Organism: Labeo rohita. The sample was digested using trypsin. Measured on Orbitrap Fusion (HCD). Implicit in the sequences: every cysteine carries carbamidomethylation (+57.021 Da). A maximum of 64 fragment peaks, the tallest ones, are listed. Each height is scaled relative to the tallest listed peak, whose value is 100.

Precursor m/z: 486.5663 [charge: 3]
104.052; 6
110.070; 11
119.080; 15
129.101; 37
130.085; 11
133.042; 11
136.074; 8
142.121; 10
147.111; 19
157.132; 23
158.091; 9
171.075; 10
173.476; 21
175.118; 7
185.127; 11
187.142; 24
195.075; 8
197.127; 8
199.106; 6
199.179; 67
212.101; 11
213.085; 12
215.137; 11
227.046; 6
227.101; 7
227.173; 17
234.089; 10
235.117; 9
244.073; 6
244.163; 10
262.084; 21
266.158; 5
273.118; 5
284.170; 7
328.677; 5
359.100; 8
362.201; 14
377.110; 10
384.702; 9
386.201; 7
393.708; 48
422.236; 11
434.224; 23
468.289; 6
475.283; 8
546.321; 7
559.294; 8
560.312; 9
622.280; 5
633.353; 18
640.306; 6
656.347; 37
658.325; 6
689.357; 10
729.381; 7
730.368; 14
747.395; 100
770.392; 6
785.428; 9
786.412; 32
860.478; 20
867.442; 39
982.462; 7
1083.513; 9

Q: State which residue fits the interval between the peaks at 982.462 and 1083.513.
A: gap=101.051; residue=threonine (T); residue mass=101.048

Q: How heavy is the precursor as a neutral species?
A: It is 1456.677 Da, since (m/z − 1.00728) × 3 gives that value.

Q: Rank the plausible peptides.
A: ITCTDPNPHFQK
ID confidence: confident

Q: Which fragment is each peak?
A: imm. H at 110.070, y1-H2O at 129.101, y1-NH3 at 130.085, imm. C(cam) at 133.042, y1 at 147.111, a2 at 187.142, b2-H2O at 197.127, b2 at 215.137, y5²⁺ at 328.677, int. CTD-H2O at 359.100, int. CTD at 377.110, y3 at 422.236, y7²⁺ at 434.224, y4 at 559.294, y10²⁺ at 622.280, y5 at 656.347, y6 at 770.392, y7 at 867.442, y8 at 982.462, y9 at 1083.513

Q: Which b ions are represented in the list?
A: b2.

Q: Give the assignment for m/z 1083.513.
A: The signal at m/z 1083.513 corresponds to y9, namely the last 9 residues (TDPNPHFQK), charge 1+.

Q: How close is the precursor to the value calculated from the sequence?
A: Theoretical m/z 486.5662; mass error +0.1 ppm.

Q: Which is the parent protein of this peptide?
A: Methyltransferase-like protein 7A (H4Q32_012273, A0ABQ8MLJ4), residues 75 to 86 (not unique: other genes encoding it, 3).